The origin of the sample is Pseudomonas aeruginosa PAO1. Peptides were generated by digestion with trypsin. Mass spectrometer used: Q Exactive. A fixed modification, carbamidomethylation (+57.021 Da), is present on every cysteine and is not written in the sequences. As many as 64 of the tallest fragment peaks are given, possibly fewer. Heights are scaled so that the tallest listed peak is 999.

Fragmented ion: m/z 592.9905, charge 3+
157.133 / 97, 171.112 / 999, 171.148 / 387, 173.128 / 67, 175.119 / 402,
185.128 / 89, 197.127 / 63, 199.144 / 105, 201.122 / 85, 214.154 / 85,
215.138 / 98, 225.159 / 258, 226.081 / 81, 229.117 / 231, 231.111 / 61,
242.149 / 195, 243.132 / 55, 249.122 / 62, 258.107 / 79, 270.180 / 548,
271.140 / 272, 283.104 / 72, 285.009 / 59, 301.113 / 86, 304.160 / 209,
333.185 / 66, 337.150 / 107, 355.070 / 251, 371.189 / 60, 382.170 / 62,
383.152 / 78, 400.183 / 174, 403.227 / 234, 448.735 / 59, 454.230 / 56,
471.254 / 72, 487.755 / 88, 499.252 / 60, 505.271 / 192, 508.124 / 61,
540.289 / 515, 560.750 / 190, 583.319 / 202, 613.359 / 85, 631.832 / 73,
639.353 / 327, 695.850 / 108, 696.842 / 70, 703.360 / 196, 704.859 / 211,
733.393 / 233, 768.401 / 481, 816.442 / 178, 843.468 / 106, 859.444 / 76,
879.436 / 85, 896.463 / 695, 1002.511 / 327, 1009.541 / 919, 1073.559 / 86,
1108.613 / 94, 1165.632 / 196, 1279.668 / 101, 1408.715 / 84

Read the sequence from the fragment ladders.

A precursor at m/z 592.9905 with charge 3+ means a neutral mass of 1775.950 Da.

Start at 19.018 (water plus a proton) and follow the y series from the C-terminus:
y1 175.119: +156.101 = R
y2 304.160: +129.041 = E
y3 403.227: +99.067 = V
y4 540.289: +137.062 = H
y5 639.353: +99.064 = V
y6 768.401: +129.048 = E
y7 896.463: +128.062 = Q
y8 1009.541: +113.078 = L/I
y9 1108.613: +99.072 = V
y10 1165.632: +57.019 = G
y11 1279.668: +114.036 = N
y12 1408.715: +129.047 = E
Step from the final y ion to the whole peptide (MH+): 368.24 = an unread stretch

Start at 1.007 (a proton) and follow the b series from the N-terminus:
b2 171.112: +170.105 = a mass that would fit A + V, or G + L/I
b3 270.180: +99.068 = V

Given the precursor mass, the b ion at 270.180 and the y ion at 1408.715 break bonds that are 99.07 apart: V

Result: <170.105>VVENGVLQEVHVER, incomplete where a mass is shown. Read L as L or I.

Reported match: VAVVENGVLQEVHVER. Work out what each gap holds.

170.105 Da is VA, whose residues add up to 170.106.
Whole peptide: calculated 1775.953 Da, measured 1775.950.

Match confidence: very strong
Assignments: 171.112 b2+, 1009.541 y8+, 896.463 y7+, 270.180 b3+, 540.289 y4+, 768.401 y6+, 175.119 y1+, 171.148 int(VV-CO), 639.353 y5+, 271.140 int(NGV), 403.227 y3+, 229.117 int(VE), 704.859 y12++, 304.160 y2+, 583.319 y10++, 1165.632 y10+, 242.149 int(LQ), 505.271 y8++, 400.183 int(VENG), 695.850 y12-H2O++, 199.144 int(VV), 1279.668 y11+, 1108.613 y9+, 301.113 int(ENG), 201.122 int(VE-CO), 214.154 int(LQ-CO), 879.436 y7-NH3+, 1408.715 y12+, 258.107 int(QE), 631.832 y11-NH3++, 283.104 int(ENG-H2O), 371.189 int(LQE), 448.735 y7++